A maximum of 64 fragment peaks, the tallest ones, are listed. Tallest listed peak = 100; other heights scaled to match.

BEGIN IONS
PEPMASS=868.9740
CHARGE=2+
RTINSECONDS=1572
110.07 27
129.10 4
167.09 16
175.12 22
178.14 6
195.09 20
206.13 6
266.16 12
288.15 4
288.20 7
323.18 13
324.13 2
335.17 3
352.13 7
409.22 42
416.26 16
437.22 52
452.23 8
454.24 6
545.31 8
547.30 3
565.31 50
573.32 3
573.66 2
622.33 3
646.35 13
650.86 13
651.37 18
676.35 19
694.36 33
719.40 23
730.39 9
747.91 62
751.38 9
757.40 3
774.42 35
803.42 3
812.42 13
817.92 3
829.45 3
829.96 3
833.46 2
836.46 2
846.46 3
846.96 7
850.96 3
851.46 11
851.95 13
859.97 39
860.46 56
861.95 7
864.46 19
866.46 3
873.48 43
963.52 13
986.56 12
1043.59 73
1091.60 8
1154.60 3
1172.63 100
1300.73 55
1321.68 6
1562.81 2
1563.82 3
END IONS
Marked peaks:
- y1, 175.12
- y2, 288.20
- y3, 416.26
- y4, 545.31
- y5, 646.35
- y6, 774.42
- y7, 873.48
- y8, 986.56
- y9, 1043.59
- y10, 1172.63
- y11, 1300.73
- y11^2, 650.86
- y12^2, 719.40
- y13^2, 747.91
- y14^2, 812.42
- b4, 437.22
- b5, 565.31
- b6, 694.36
- b7, 751.38
- b8, 864.46
- b9, 963.52
- b10, 1091.60
- b12, 1321.68
- y6-NH3, 757.40
- y14-H2O^2, 803.42
- b5-H2O, 547.30
- b6-H2O, 676.35
- a4, 409.22
- parent-H2O^2, 859.97
- parent-NH3^2, 860.46
- internal GH-CO, 167.09
- internal GH, 195.09
- internal HK, 266.16
- internal GHK, 323.18
- internal EGH, 324.13
- internal EGHK, 452.23
- immonium H, 110.07
- y11^2 iso1, 651.37
Proposed peptide: LEGHKEGIVQTEQIR [secure, 99%]
Theoretical neutral mass: 1735.9217 Da | Observed mass: 1735.933 Da | Residues the ladder does not order: none

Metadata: The sample was taken from Homo sapiens. Experimental condition: extract: whole proteome; method: triplex SILAC (light/medium/heavy), basic reversed-phase fractionation, Q Exactive; silac mix: light DMSO, medium lenalidomide 1 uM, heavy lenalidomide 10 uM; fraction: 15. The enzyme used for digestion was trypsin. Method used for fragmentation: HCD.